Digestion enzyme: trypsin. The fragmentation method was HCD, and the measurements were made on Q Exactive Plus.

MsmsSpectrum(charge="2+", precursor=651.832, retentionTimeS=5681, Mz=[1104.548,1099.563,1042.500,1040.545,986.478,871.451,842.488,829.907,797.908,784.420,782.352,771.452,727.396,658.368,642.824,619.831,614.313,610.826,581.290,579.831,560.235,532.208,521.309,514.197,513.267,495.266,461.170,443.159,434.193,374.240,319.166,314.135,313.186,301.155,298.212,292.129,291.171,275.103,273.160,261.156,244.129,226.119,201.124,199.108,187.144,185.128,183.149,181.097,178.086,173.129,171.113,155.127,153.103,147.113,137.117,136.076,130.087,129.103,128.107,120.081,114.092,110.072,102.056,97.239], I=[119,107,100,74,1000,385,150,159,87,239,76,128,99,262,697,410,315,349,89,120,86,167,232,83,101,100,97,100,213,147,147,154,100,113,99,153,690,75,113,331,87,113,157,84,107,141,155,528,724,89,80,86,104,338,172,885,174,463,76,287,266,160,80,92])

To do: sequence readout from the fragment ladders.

Precursor m/z 651.832, charge 2+, neutral mass 1301.649 Da.

The y ladder begins at 19.018 (water plus a proton) and is read from the C-terminus:
y1 147.113: +128.095 = K
y2 261.156: +114.043 = N
y3 374.240: +113.084 = L/I
y4 521.309: +147.069 = F
y5 658.368: +137.059 = H
y6 771.452: +113.084 = L/I
y7 842.488: +71.036 = A
y9 1104.548: +262.060 = possibly D + M(+15.99) (order not shown)
Intact peptide (MH+) less the final y ion: 198.11 = possibly P + T (order not shown)

We read the b series from the N-terminus, starting from a proton (1.007):
b2 199.108: +198.101 = possibly P + T (order not shown)
b3 314.135: +115.027 = D
b4 461.170: +147.035 = M(+15.99)
b5 532.208: +71.038 = A
b7 782.352: +250.144 = possibly H + L/I (order not shown)
b9 1042.500: +260.148 = possibly F + L/I (order not shown)
From the last b ion to the whole peptide (MH+ - H2O): 242.15 = possibly E + L/I, or K + N (order not shown)

What the steps support is {198.101}DM[Oxidation]ALHFLNK; they leave the rest open. L stands for leucine or isoleucine, which have the same mass.

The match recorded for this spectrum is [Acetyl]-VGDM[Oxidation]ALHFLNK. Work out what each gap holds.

198.101 Da is [Acetyl]-VG, whose residues add up to 198.100.
Whole peptide: calculated 1301.644 Da, measured 1301.649.

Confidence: high
Identified fragments: y1 = 147.113; y2 = 261.156; y3 = 374.240; y4 = 521.309; y5 = 658.368; y6 = 771.452; y7 = 842.488; y8(2+) = 495.266; y9 = 1104.548; y10(2+) = 581.290; b2 = 199.108; b3 = 314.135; b4 = 461.170; b5 = 532.208; b7 = 782.352; b9 = 1042.500; y1-18 = 129.103; y1-17 = 130.087; y2-17 = 244.129; b2-18 = 181.097; b4-18 = 443.159; b5-18 = 514.197; a1 = 114.092; a2 = 171.113; parent-64(2+) = 619.831; parent-18(2+) = 642.824; immonium H = 110.072; immonium F = 120.081